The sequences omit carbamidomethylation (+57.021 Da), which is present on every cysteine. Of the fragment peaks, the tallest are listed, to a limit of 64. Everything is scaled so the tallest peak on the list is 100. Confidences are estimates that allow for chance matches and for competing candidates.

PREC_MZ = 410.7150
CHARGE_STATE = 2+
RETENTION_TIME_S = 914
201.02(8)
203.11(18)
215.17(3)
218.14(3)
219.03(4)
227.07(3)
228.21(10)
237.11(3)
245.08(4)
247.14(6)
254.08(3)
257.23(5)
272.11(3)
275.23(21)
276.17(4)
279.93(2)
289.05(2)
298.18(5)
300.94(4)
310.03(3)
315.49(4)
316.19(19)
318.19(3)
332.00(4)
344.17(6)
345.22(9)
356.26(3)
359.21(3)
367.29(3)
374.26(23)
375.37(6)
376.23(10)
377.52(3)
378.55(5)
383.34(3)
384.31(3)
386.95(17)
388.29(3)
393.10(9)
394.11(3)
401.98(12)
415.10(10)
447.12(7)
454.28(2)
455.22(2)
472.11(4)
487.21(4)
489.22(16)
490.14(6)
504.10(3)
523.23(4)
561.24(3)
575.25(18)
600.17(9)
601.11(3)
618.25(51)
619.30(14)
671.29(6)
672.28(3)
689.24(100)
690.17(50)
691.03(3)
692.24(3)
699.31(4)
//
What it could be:
* MAEDVKK - firm
Precursor mass error: -0.7 ppm | Intensity explained: 58% | Backbone bonds with an ion: 5 of 6 | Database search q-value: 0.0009 | Observed mass: 819.415 Da
Assigned peaks: 689.24: y6, 618.25: y5, 690.17: y6 isotope, 374.26: y3, 275.23: y2, 203.11: b2, 489.22: y4, 619.30: y5 isotope, 401.98: precursor-H2O++, 345.22: y6++, 447.12: b4, 490.14: y4 isotope, 375.37: y3 isotope, 332.00: b3, 356.26: y3-H2O

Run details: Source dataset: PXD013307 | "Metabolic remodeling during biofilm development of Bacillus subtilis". The specimen is from Bacillus subtilis subsp. subtilis NCIB 3610 = ATCC 6051 = DSM 10. Recorded for this sample: strain: NCIB 3610; material: pellicle biofilm cells; time: 28 h. The peptides result from digestion with trypsin. Fragmentation | HCD. Low-resolution MS/MS; allow 0.5 m/z on fragment masses.